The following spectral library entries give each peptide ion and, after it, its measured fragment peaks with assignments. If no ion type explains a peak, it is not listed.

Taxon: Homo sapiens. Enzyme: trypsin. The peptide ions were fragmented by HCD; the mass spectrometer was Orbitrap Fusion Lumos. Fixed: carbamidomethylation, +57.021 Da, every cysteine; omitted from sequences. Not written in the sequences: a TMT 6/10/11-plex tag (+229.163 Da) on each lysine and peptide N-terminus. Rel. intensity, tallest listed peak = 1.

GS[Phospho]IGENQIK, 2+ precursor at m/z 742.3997
230.170	1.00 = cleaved tag
259.197	0.11 = a1
287.192	0.21 = b1
301.114	0.02 = internal-GEN
356.213	0.37 = b2-H3PO4
359.250	0.02 = y1-NH3
376.276	0.29 = y1
429.173	0.02 = internal-GENQ
454.190	0.03 = b2
469.297	0.10 = b3-H3PO4
489.359	0.14 = y2
526.318	0.04 = b4-H3PO4
600.390	0.03 = y3-NH3
617.417	0.03 = y3
655.360	0.08 = b5-H3PO4
731.460	0.05 = y4
769.403	0.10 = b6-H3PO4
897.461	0.08 = b7-H3PO4
917.521	0.03 = y6
1010.547	0.03 = b8-H3PO4
1030.612	0.02 = y7
1099.624	0.02 = y8-H3PO4
Chance of being right: 99%

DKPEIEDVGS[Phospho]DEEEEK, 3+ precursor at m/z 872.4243
230.170	1.00 = cleaved tag
340.187	0.02 = internal-PEI
345.197	0.27 = b1
351.731	0.05 = b2^2
376.276	0.20 = y1
400.258	0.02 = b3^2
464.779	0.21 = b4^2
487.308	0.03 = y2-H2O
505.318	0.13 = y2
521.321	0.03 = b5^2
584.256	0.03 = internal-PEIED
584.361	0.04 = internal-KPE
585.843	0.05 = b6^2
616.350	0.04 = y3-H2O
634.359	0.10 = y3
643.356	0.20 = b7^2
674.460	0.04 = a2
702.455	0.07 = b2
745.393	0.03 = y4-H2O
763.403	0.05 = y4
874.436	0.03 = y5-H2O
892.445	0.04 = y5
900.555	0.03 = a4
928.550	0.05 = b4
1133.514	0.03 = y8-H3PO4
1285.702	0.03 = b7
Chance of being right: 99%

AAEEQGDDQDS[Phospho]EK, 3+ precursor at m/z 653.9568
230.170	1.00 = cleaved tag
273.212	0.11 = a1
301.207	0.18 = b1
344.249	0.13 = a2
372.244	0.37 = b2
376.275	0.39 = y1
473.292	0.12 = a3
487.307	0.12 = y2-H2O
501.287	0.58 = b3
505.318	0.13 = y2
574.340	0.17 = y3-H3PO4
602.334	0.10 = a4
630.330	0.31 = b4
689.368	0.22 = y4-H3PO4
758.389	0.16 = b5
Chance of being right: 99%

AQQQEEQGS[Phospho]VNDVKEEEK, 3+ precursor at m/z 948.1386
230.170	1.00 = cleaved tag
240.098	0.11 = internal-QE-H2O
257.124	0.04 = internal-QQ
258.108	0.04 = internal-QE
273.212	0.18 = a1
301.207	0.27 = b1
369.141	0.03 = internal-QEE-H2O
376.276	0.13 = y1
387.152	0.02 = internal-QEE
401.271	0.09 = a2
429.266	0.23 = b2
487.308	0.02 = y2-H2O
505.319	0.06 = y2
529.330	0.08 = a3
557.325	0.17 = b3
610.367	0.02 = y6^2
616.351	0.03 = y3-H2O
634.362	0.03 = y3
657.389	0.07 = a4
685.384	0.11 = b4
745.391	0.02 = y4-H2O
763.403	0.05 = y4
786.431	0.06 = a5
814.426	0.10 = b5
915.474	0.03 = precursor-H3PO4^3
943.471	0.05 = b6
1071.529	0.02 = b7
1120.660	0.02 = y5
Chance of being right: 99%

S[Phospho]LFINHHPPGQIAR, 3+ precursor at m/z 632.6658
110.071	1.00 = H immonium
175.119	0.09 = y1
229.130	0.03 = y2-NH3
230.170	0.36 = cleaved tag
235.119	0.04 = internal-HP
246.156	0.03 = y2
275.125	0.02 = internal-HH
283.140	0.18 = internal-PGQ
370.211	0.02 = internal-GQIA
380.193	0.13 = internal-PPGQ
396.224	0.03 = internal-PGQI
397.168	0.07 = b1
412.276	0.11 = b2-H3PO4
493.276	0.03 = internal-PPGQI
544.320	0.11 = y5
559.344	0.11 = b3-H3PO4
564.315	0.03 = internal-PPGQIA
624.347	0.04 = y6-NH3
629.325	0.04 = a3
641.373	0.26 = y6
657.321	0.09 = b3
672.427	0.06 = b4-H3PO4
721.400	0.10 = y7-NH3
738.425	0.41 = y7
770.405	0.03 = b4
786.470	0.14 = b5-H3PO4
875.481	0.03 = y8
884.444	0.03 = b5
923.530	0.02 = b6-H3PO4
Chance of being right: 99%